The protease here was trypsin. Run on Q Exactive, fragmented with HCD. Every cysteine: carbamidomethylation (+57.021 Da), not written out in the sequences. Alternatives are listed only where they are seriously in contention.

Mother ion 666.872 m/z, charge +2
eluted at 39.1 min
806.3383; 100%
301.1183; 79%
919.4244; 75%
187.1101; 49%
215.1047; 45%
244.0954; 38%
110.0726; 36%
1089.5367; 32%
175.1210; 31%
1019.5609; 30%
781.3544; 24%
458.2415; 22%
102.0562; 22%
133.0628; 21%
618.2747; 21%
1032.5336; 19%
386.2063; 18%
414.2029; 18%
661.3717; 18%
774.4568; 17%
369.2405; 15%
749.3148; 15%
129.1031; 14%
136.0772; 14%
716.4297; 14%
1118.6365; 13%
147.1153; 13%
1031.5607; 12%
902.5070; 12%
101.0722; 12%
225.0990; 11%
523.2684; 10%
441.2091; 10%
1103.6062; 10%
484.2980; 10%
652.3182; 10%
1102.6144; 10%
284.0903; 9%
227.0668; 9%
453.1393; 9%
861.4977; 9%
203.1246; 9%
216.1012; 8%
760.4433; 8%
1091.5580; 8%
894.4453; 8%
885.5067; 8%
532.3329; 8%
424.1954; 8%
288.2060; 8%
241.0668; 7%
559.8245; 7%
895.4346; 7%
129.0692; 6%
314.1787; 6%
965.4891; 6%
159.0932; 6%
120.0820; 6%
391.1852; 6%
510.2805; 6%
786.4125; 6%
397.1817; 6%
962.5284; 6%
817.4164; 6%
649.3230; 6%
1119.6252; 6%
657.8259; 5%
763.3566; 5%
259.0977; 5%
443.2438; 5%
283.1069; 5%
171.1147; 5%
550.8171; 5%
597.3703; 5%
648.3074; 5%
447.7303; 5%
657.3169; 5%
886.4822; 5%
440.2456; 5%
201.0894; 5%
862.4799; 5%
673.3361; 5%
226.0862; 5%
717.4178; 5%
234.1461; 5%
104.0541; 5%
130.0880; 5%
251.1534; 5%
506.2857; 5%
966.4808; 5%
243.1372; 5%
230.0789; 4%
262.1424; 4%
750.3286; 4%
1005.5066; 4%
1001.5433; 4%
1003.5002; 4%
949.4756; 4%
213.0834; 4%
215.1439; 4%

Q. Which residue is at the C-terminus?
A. It is lysine (K).

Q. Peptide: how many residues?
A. Peptide length = 12 residues.

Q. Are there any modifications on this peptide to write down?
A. No, none.

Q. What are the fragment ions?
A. 147.1153 is y1 +K; 234.1461 is y2 +S; 484.2980 is y4 +HL; 597.3703 is y5 +L; 760.4433 is y6 +Y; 861.4977 is y7 +T; 962.5284 is y8 +T; 1019.5609 is y9 +G; 510.2805 is y9²⁺; 1118.6365 is y10 +V; 559.8245 is y10²⁺; 215.1047 is b2 +DV; 314.1787 is b3 +V; 129.1031 is y1-H2O; 130.0880 is y1-NH3; 1001.5433 is y9-H2O; 550.8171 is y10-H2O²⁺; 187.1101 is a2; 110.0726 is imm H; 136.0772 is imm Y

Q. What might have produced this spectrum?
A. DVVGTTYLHLSK
Posterior probability: 0.99

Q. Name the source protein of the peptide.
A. Myoferlin (MYOF, Q9NZM1), residues 452 to 463.